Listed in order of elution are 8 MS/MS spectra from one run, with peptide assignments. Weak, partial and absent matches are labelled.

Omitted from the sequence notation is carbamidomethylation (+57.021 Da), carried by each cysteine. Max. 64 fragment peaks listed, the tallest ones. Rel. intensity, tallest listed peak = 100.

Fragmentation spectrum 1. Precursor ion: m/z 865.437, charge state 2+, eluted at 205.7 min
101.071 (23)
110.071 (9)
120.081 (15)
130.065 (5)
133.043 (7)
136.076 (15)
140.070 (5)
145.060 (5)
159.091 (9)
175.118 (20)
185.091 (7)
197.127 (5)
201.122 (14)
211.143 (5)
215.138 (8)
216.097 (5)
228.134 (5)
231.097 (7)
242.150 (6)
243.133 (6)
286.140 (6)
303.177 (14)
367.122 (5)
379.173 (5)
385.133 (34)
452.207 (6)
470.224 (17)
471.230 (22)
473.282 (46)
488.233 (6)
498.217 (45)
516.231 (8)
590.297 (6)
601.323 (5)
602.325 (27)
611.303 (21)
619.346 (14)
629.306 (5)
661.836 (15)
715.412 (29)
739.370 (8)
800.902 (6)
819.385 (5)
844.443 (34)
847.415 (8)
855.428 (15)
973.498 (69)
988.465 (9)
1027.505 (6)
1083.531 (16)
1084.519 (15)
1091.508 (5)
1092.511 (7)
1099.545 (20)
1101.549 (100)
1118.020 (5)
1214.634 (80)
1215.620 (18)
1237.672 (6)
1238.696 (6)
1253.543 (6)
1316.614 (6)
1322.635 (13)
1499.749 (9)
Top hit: ETN(+0.98)GLLQEELEGLQR
ID confidence: 99%
Monoisotopic mass: 1728.8530 Da | Measured neutral mass: 1728.859 Da
Fragment assignments:
101.071 (23) (Imm-Q)
110.071 (9) (?)
120.081 (15) (?)
130.065 (5) (?)
133.043 (7) (?)
136.076 (15) (?)
140.070 (5) (?)
145.060 (5) (?)
159.091 (9) (?)
175.118 (20) (y1)
185.091 (7) (?)
197.127 (5) (?)
201.122 (14) (?)
211.143 (5) (?)
215.138 (8) (internal-EL-28)
216.097 (5) (?)
228.134 (5) (?)
231.097 (7) (b2)
242.150 (6) (internal-LQ)
243.133 (6) (internal-EL)
286.140 (6) (internal-N(+0.98)GL)
303.177 (14) (y2)
367.122 (5) (?)
379.173 (5) (?)
385.133 (34) (b4-18)
452.207 (6) (?)
470.224 (17) (?)
471.230 (22) (?)
473.282 (46) (y4)
488.233 (6) (a5)
498.217 (45) (b5-18)
516.231 (8) (b5)
590.297 (6) (?)
601.323 (5) (?)
602.325 (27) (y5)
611.303 (21) (b6-18)
619.346 (14) (?)
629.306 (5) (b6)
661.836 (15) (?)
715.412 (29) (y6)
739.370 (8) (b7-18)
800.902 (6) (y14(2+))
819.385 (5) (?)
844.443 (34) (y7)
847.415 (8) (?)
855.428 (15) (?)
973.498 (69) (y8)
988.465 (9) (?)
1027.505 (6) (?)
1083.531 (16) (y9-18)
1084.519 (15) (y9-17)
1091.508 (5) (?)
1092.511 (7) (?)
1099.545 (20) (?)
1101.549 (100) (y9)
1118.020 (5) (?)
1214.634 (80) (y10)
1215.620 (18) (?)
1237.672 (6) (?)
1238.696 (6) (?)
1253.543 (6) (?)
1316.614 (6) (?)
1322.635 (13) (?)
1499.749 (9) (y13)

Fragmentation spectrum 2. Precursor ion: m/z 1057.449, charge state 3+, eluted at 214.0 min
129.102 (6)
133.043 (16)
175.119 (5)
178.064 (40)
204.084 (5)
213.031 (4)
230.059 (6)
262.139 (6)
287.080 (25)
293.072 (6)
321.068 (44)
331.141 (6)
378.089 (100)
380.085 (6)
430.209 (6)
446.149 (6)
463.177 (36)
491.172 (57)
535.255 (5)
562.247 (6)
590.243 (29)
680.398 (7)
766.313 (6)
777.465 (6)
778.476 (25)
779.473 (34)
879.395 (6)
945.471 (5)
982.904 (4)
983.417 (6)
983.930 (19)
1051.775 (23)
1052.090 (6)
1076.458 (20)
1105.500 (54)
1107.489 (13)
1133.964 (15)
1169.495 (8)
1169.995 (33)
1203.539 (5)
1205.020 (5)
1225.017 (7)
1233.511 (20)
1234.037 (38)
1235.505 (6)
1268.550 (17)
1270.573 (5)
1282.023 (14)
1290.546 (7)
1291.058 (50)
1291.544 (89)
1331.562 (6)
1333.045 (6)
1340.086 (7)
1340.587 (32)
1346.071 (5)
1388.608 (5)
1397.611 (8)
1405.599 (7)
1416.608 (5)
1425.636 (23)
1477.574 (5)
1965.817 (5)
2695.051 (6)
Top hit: CCGLVN(+0.98)GAADWGNNFQHYPELCACLDK
ID confidence: 65%
Not ruled out: CCGLVNGAADWGNN(+0.98)FQHYPELCACLDK - 10%; CCGLVNGAADWGN(+0.98)NFQHYPELCACLDK - 10%; CCGLVNGAADWGNNFQ(+0.98)HYPELCACLDK - 5%
Measured neutral mass: 3169.325 Da
Fragment assignments for the leading candidate:
129.102 (6) (y1-18)
133.043 (16) (a1)
175.119 (5) (?)
178.064 (40) (?)
204.084 (5) (?)
213.031 (4) (?)
230.059 (6) (?)
262.139 (6) (y2)
287.080 (25) (?)
293.072 (6) (a2)
321.068 (44) (b2)
331.141 (6) (internal-CGL)
378.089 (100) (b3)
380.085 (6) (?)
430.209 (6) (internal-CGLV)
446.149 (6) (?)
463.177 (36) (a4)
491.172 (57) (b4)
535.255 (5) (y4)
562.247 (6) (a5)
590.243 (29) (b5)
680.398 (7) (?)
766.313 (6) (y6)
777.465 (6) (?)
778.476 (25) (?)
779.473 (34) (?)
879.395 (6) (y7)
945.471 (5) (?)
982.904 (4) (?)
983.417 (6) (y16(2+))
983.930 (19) (?)
1051.775 (23) (p-17(3+))
1052.090 (6) (?)
1076.458 (20) (y17(2+))
1105.500 (54) (y9)
1107.489 (13) (?)
1133.964 (15) (y18(2+))
1169.495 (8) (y19(2+))
1169.995 (33) (?)
1203.539 (5) (?)
1205.020 (5) (y20(2+))
1225.017 (7) (y21-17(2+))
1233.511 (20) (y21(2+))
1234.037 (38) (?)
1235.505 (6) (?)
1268.550 (17) (y10)
1270.573 (5) (?)
1282.023 (14) (y22-18(2+))
1290.546 (7) (?)
1291.058 (50) (y22(2+))
1291.544 (89) (?)
1331.562 (6) (y23-18(2+))
1333.045 (6) (?)
1340.086 (7) (?)
1340.587 (32) (y23(2+))
1346.071 (5) (?)
1388.608 (5) (y11-17)
1397.611 (8) (?)
1405.599 (7) (y11)
1416.608 (5) (y25-18(2+))
1425.636 (23) (y25(2+))
1477.574 (5) (?)
1965.817 (5) (?)
2695.051 (6) (?)

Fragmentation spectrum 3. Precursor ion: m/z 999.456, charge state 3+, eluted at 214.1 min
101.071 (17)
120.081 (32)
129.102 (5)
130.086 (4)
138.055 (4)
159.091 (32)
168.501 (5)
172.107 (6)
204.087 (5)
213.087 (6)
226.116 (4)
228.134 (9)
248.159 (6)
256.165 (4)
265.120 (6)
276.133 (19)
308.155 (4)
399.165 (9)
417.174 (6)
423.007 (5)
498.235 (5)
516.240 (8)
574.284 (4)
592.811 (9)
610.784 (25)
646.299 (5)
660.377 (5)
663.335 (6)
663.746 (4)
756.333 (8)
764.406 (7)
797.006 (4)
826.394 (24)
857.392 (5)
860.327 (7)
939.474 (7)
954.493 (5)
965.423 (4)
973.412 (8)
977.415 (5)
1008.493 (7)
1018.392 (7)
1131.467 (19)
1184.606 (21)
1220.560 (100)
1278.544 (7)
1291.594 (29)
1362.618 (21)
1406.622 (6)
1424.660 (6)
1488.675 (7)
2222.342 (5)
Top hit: ETWVEEDELFQVQ(+0.98)AAPDEDSTTNITK
ID confidence: 50%
Not ruled out: ETWVEEDELFQ(+0.98)VQAAPDEDSTTNITK - 35%; ETWVEEDELFQVQAAPDEDSTTNITK as its M+1 isotope - 5%
Measured neutral mass: 2995.346 Da
Fragment assignments for the leading candidate:
101.071 (17) (Imm-Q)
120.081 (32) (Imm-F)
129.102 (5) (y1-18)
130.086 (4) (y1-17)
138.055 (4) (?)
159.091 (32) (Imm-W)
168.501 (5) (?)
172.107 (6) (?)
204.087 (5) (?)
213.087 (6) (b2-18)
226.116 (4) (?)
228.134 (9) (internal-QV)
248.159 (6) (y2)
256.165 (4) (?)
265.120 (6) (?)
276.133 (19) (internal-FQ)
308.155 (4) (?)
399.165 (9) (b3-18)
417.174 (6) (b3)
423.007 (5) (?)
498.235 (5) (b4-18)
516.240 (8) (b4)
574.284 (4) (?)
592.811 (9) (?)
610.784 (25) (y11(2+))
646.299 (5) (y12(2+))
660.377 (5) (?)
663.335 (6) (?)
663.746 (4) (?)
756.333 (8) (?)
764.406 (7) (y7)
797.006 (4) (?)
826.394 (24) (?)
857.392 (5) (?)
860.327 (7) (?)
939.474 (7) (?)
954.493 (5) (?)
965.423 (4) (?)
973.412 (8) (?)
977.415 (5) (?)
1008.493 (7) (y9)
1018.392 (7) (b8)
1131.467 (19) (b9)
1184.606 (21) (?)
1220.560 (100) (y11)
1278.544 (7) (b10)
1291.594 (29) (y12)
1362.618 (21) (y13)
1406.622 (6) (b11)
1424.660 (6) (?)
1488.675 (7) (b12-17)
2222.342 (5) (?)

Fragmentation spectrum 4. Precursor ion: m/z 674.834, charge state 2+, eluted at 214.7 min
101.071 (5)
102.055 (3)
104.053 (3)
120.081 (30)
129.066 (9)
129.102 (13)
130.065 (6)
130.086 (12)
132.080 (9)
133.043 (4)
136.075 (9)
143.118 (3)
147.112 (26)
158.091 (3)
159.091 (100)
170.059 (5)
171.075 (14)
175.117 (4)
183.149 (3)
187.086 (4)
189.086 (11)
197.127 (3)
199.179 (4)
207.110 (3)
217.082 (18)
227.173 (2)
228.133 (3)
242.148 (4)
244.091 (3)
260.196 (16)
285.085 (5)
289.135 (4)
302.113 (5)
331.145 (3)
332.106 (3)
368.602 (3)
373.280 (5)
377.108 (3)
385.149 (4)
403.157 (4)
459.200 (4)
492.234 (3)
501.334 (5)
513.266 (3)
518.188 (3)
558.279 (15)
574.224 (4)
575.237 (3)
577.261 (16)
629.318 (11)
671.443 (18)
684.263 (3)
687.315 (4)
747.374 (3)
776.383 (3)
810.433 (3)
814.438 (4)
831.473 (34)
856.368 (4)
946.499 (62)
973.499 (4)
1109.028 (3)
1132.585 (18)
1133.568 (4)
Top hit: N(+0.98)TWDCGLQILK
ID confidence: 99%
Monoisotopic mass: 1347.6493 Da | Measured neutral mass: 1347.653 Da
Fragment assignments:
101.071 (5) (Imm-Q)
102.055 (3) (?)
104.053 (3) (?)
120.081 (30) (?)
129.066 (9) (?)
129.102 (13) (y1-18)
130.065 (6) (?)
130.086 (12) (y1-17)
132.080 (9) (?)
133.043 (4) (Imm-C(cam))
136.075 (9) (?)
143.118 (3) (?)
147.112 (26) (y1)
158.091 (3) (?)
159.091 (100) (Imm-W)
170.059 (5) (?)
171.075 (14) (?)
175.117 (4) (?)
183.149 (3) (?)
187.086 (4) (?)
189.086 (11) (a2)
197.127 (3) (?)
199.179 (4) (internal-IL-28)
207.110 (3) (?)
217.082 (18) (b2)
227.173 (2) (internal-IL)
228.133 (3) (?)
242.148 (4) (internal-LQ)
244.091 (3) (?)
260.196 (16) (y2)
285.085 (5) (?)
289.135 (4) (?)
302.113 (5) (internal-WD)
331.145 (3) (internal-CGL)
332.106 (3) (?)
368.602 (3) (?)
373.280 (5) (y3)
377.108 (3) (?)
385.149 (4) (b3-18)
403.157 (4) (b3)
459.200 (4) (internal-CGLQ)
492.234 (3) (?)
501.334 (5) (y4)
513.266 (3) (?)
518.188 (3) (b4)
558.279 (15) (y9-17(2+))
574.224 (4) (?)
575.237 (3) (?)
577.261 (16) (?)
629.318 (11) (?)
671.443 (18) (y6)
684.263 (3) (?)
687.315 (4) (?)
747.374 (3) (?)
776.383 (3) (?)
810.433 (3) (?)
814.438 (4) (y7-17)
831.473 (34) (y7)
856.368 (4) (?)
946.499 (62) (y8)
973.499 (4) (?)
1109.028 (3) (?)
1132.585 (18) (y9)
1133.568 (4) (?)

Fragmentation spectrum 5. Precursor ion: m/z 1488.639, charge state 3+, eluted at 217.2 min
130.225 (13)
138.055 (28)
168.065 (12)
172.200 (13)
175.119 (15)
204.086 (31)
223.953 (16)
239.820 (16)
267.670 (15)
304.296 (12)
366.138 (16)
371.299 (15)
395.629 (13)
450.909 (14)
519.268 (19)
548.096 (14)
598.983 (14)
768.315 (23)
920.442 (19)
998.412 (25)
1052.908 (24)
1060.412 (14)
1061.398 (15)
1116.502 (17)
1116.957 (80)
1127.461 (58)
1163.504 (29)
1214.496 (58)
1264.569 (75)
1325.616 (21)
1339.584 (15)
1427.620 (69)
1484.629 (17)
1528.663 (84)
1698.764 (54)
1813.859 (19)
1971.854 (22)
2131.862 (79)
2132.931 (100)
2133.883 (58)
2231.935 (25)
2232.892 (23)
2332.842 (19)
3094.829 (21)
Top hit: MPICEHMVESPTCSQMSNLVCGTDGLTYTNECQLCLAR as its M+1 isotope
ID confidence: 90%
Monoisotopic mass: 4461.8959 Da | Measured neutral mass: 4462.895 Da (M+1 peak)
Fragment assignments:
130.225 (13) (?)
138.055 (28) (?)
168.065 (12) (?)
172.200 (13) (?)
175.119 (15) (y1)
204.086 (31) (?)
223.953 (16) (?)
239.820 (16) (?)
267.670 (15) (?)
304.296 (12) (?)
366.138 (16) (?)
371.299 (15) (?)
395.629 (13) (?)
450.909 (14) (?)
519.268 (19) (y4)
548.096 (14) (?)
598.983 (14) (?)
768.315 (23) (b6)
920.442 (19) (y7)
998.412 (25) (b8)
1052.908 (24) (?)
1060.412 (14) (b18(2+))
1061.398 (15) (?)
1116.502 (17) (?)
1116.957 (80) (b19(2+))
1127.461 (58) (b9)
1163.504 (29) (y9)
1214.496 (58) (b10)
1264.569 (75) (y10)
1325.616 (21) (?)
1339.584 (15) (?)
1427.620 (69) (y11)
1484.629 (17) (?)
1528.663 (84) (y12)
1698.764 (54) (y14)
1813.859 (19) (?)
1971.854 (22) (y17)
2131.862 (79) (?)
2132.931 (100) (?)
2133.883 (58) (?)
2231.935 (25) (p(2+))
2232.892 (23) (b19)
2332.842 (19) (?)
3094.829 (21) (?)

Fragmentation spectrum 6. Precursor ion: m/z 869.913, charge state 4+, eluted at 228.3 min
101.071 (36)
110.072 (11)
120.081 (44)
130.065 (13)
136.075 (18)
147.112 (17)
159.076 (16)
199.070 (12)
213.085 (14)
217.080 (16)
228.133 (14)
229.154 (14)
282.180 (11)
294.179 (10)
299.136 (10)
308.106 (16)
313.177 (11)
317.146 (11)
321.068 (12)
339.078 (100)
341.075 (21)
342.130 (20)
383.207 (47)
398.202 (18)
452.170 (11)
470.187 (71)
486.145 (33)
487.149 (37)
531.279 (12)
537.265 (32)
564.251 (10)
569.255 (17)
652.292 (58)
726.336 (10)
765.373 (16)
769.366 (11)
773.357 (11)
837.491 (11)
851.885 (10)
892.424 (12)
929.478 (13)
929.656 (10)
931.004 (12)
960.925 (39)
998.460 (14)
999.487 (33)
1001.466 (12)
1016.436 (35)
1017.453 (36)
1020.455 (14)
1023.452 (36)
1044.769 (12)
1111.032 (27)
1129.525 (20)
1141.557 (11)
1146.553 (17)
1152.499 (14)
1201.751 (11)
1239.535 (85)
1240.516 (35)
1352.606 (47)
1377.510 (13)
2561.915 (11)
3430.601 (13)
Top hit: SAGTVELDDQIQANLPDEQVLSEEEIDENFK as its M+1 isotope
ID confidence: 90%
Monoisotopic mass: 3474.6162 Da | Measured neutral mass: 3475.623 Da (M+1 peak)
Fragment assignments:
101.071 (36) (Imm-Q)
110.072 (11) (?)
120.081 (44) (Imm-F)
130.065 (13) (?)
136.075 (18) (?)
147.112 (17) (y1)
159.076 (16) (b2)
199.070 (12) (?)
213.085 (14) (?)
217.080 (16) (?)
228.133 (14) (?)
229.154 (14) (?)
282.180 (11) (?)
294.179 (10) (y2)
299.136 (10) (b4-18)
308.106 (16) (?)
313.177 (11) (?)
317.146 (11) (b4)
321.068 (12) (?)
339.078 (100) (?)
341.075 (21) (?)
342.130 (20) (internal-PDE)
383.207 (47) (?)
398.202 (18) (b5-18)
452.170 (11) (?)
470.187 (71) (internal-PDEQ)
486.145 (33) (?)
487.149 (37) (?)
531.279 (12) (?)
537.265 (32) (y4)
564.251 (10) (?)
569.255 (17) (internal-PDEQV)
652.292 (58) (y5)
726.336 (10) (y12(2+))
765.373 (16) (y6)
769.366 (11) (?)
773.357 (11) (b8)
837.491 (11) (?)
851.885 (10) (?)
892.424 (12) (?)
929.478 (13) (?)
929.656 (10) (?)
931.004 (12) (?)
960.925 (39) (y16(2+))
998.460 (14) (b10-18)
999.487 (33) (?)
1001.466 (12) (?)
1016.436 (35) (b10)
1017.453 (36) (?)
1020.455 (14) (?)
1023.452 (36) (y8)
1044.769 (12) (?)
1111.032 (27) (?)
1129.525 (20) (b11)
1141.557 (11) (?)
1146.553 (17) (?)
1152.499 (14) (y9)
1201.751 (11) (?)
1239.535 (85) (y10)
1240.516 (35) (?)
1352.606 (47) (y11)
1377.510 (13) (?)
2561.915 (11) (?)
3430.601 (13) (?)

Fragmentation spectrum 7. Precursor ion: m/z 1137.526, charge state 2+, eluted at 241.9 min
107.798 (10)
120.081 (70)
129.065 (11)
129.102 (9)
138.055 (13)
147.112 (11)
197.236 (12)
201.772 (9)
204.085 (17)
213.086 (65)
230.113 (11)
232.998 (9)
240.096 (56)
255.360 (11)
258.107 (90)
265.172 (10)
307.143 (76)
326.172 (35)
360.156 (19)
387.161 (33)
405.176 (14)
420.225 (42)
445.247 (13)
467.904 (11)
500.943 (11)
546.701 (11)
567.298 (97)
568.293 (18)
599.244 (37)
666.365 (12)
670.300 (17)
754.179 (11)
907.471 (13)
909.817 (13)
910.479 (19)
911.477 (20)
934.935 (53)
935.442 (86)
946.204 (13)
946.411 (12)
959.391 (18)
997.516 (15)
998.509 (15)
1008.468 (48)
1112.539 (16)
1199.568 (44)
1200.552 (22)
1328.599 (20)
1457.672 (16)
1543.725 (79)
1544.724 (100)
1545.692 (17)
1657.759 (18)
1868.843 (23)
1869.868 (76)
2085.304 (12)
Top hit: EQFPDISQESDSPFVFICK as its M+1 isotope
ID confidence: 90%
Monoisotopic mass: 2272.0358 Da | Measured neutral mass: 2273.037 Da (M+1 peak)
Fragment assignments:
107.798 (10) (?)
120.081 (70) (Imm-F)
129.065 (11) (?)
129.102 (9) (y1-18)
138.055 (13) (?)
147.112 (11) (y1)
197.236 (12) (?)
201.772 (9) (?)
204.085 (17) (?)
213.086 (65) (internal-PD)
230.113 (11) (a2)
232.998 (9) (?)
240.096 (56) (b2-18)
255.360 (11) (?)
258.107 (90) (b2)
265.172 (10) (?)
307.143 (76) (y2)
326.172 (35) (internal-PDI)
360.156 (19) (internal-FPD)
387.161 (33) (b3-18)
405.176 (14) (b3)
420.225 (42) (y3)
445.247 (13) (?)
467.904 (11) (?)
500.943 (11) (?)
546.701 (11) (?)
567.298 (97) (y4)
568.293 (18) (?)
599.244 (37) (b5-18)
666.365 (12) (y5)
670.300 (17) (internal-PDISQE)
754.179 (11) (?)
907.471 (13) (?)
909.817 (13) (?)
910.479 (19) (y7)
911.477 (20) (y7 isotope)
934.935 (53) (y16(2+))
935.442 (86) (y16(2+) isotope)
946.204 (13) (?)
946.411 (12) (?)
959.391 (18) (?)
997.516 (15) (y8)
998.509 (15) (?)
1008.468 (48) (y17(2+))
1112.539 (16) (y9)
1199.568 (44) (y10)
1200.552 (22) (?)
1328.599 (20) (y11)
1457.672 (16) (?)
1543.725 (79) (y13)
1544.724 (100) (y13 isotope)
1545.692 (17) (?)
1657.759 (18) (?)
1868.843 (23) (y16)
1869.868 (76) (?)
2085.304 (12) (?)

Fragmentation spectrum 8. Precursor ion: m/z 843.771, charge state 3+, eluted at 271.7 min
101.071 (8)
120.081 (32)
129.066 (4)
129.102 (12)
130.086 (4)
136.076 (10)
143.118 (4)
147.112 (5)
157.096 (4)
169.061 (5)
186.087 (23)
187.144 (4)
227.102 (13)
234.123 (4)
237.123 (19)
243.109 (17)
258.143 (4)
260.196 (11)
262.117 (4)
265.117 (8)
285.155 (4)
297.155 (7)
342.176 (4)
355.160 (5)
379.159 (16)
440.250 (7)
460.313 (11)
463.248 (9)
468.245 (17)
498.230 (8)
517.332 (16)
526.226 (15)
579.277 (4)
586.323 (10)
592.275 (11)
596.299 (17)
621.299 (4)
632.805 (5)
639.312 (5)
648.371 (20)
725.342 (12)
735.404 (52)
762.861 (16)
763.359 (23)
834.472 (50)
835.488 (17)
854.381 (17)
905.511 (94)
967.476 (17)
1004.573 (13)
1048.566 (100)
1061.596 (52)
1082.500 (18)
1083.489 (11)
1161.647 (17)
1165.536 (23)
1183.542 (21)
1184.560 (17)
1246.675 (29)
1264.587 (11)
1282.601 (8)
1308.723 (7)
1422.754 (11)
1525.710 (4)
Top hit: AGPELQEELDTVGQGVAVSMGTVLK as its M+1 isotope
ID confidence: 90%
Monoisotopic mass: 2527.2840 Da | Measured neutral mass: 2528.291 Da (M+1 peak)
Fragment assignments:
101.071 (8) (a2)
120.081 (32) (?)
129.066 (4) (b2)
129.102 (12) (y1-18)
130.086 (4) (y1-17)
136.076 (10) (?)
143.118 (4) (?)
147.112 (5) (y1)
157.096 (4) (internal-VG)
169.061 (5) (?)
186.087 (23) (internal-GQ)
187.144 (4) (?)
227.102 (13) (internal-PE)
234.123 (4) (?)
237.123 (19) (?)
243.109 (17) (internal-GQG)
258.143 (4) (internal-TVG)
260.196 (11) (y2)
262.117 (4) (?)
265.117 (8) (?)
285.155 (4) (internal-VGQ)
297.155 (7) (?)
342.176 (4) (internal-VGQG)
355.160 (5) (b4)
379.159 (16) (?)
440.250 (7) (a5)
460.313 (11) (y4)
463.248 (9) (?)
468.245 (17) (b5)
498.230 (8) (?)
517.332 (16) (y5)
526.226 (15) (?)
579.277 (4) (b6-17)
586.323 (10) (y12-18(2+))
592.275 (11) (?)
596.299 (17) (b6)
621.299 (4) (?)
632.805 (5) (?)
639.312 (5) (?)
648.371 (20) (y6)
725.342 (12) (b7)
735.404 (52) (y7)
762.861 (16) (?)
763.359 (23) (?)
834.472 (50) (y8)
835.488 (17) (?)
854.381 (17) (b8)
905.511 (94) (y9)
967.476 (17) (b9)
1004.573 (13) (y10)
1048.566 (100) (?)
1061.596 (52) (y11)
1082.500 (18) (b10)
1083.489 (11) (?)
1161.647 (17) (?)
1165.536 (23) (b11-18)
1183.542 (21) (b11)
1184.560 (17) (?)
1246.675 (29) (y13)
1264.587 (11) (b12-18)
1282.601 (8) (b12)
1308.723 (7) (?)
1422.754 (11) (?)
1525.710 (4) (?)

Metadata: Origin (species): Homo sapiens. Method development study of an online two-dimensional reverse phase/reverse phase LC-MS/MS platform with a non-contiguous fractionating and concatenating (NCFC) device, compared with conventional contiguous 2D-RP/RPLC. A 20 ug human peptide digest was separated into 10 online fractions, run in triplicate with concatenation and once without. Recorded for this sample: fraction: 08. The enzyme used for digestion was trypsin. Fragmentation method: HCD.